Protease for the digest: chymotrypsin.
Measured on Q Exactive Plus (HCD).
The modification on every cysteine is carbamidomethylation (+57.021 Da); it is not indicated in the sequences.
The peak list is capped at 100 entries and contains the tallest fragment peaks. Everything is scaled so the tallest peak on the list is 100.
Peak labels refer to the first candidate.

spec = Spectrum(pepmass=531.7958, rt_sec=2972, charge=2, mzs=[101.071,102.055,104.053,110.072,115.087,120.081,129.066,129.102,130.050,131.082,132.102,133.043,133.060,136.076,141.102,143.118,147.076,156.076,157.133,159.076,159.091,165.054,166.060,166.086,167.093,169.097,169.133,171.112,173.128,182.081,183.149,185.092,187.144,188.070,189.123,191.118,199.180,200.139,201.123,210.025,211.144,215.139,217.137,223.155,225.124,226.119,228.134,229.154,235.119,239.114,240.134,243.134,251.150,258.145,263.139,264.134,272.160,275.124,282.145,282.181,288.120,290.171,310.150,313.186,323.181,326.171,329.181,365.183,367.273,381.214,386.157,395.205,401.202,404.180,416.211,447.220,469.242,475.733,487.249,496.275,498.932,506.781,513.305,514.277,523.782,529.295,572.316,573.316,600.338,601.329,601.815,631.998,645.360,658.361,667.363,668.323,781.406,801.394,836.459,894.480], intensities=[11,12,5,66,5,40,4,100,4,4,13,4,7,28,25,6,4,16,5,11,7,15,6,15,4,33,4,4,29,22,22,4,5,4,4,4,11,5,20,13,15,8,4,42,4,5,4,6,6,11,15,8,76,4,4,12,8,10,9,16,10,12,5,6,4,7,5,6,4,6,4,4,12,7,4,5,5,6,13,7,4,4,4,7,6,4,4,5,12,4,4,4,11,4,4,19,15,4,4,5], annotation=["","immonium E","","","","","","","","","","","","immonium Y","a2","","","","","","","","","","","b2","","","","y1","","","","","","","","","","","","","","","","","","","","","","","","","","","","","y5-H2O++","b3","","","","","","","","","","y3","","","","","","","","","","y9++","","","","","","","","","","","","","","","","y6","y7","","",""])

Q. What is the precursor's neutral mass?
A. Computed: 1061.577 Da. Method: (m/z − 1.00728) × 2.

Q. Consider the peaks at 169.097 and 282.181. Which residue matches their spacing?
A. The gap amounts to 113.084; the matching residue is leucine or isoleucine (L/I) at residue mass 113.084.

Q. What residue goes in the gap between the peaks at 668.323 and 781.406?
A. The residue mass of leucine or isoleucine (L/I) is 113.084, which matches the gap of 113.083.

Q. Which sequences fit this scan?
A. APIISAEKAY
Chance of being right: 99%
Could also be: nothing close

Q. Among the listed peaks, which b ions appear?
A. b2 and b3.

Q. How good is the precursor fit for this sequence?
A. The theoretical m/z is 531.7951, which gives an error of +1.3 ppm.

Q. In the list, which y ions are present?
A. y1, y3, y6, y7 and y9.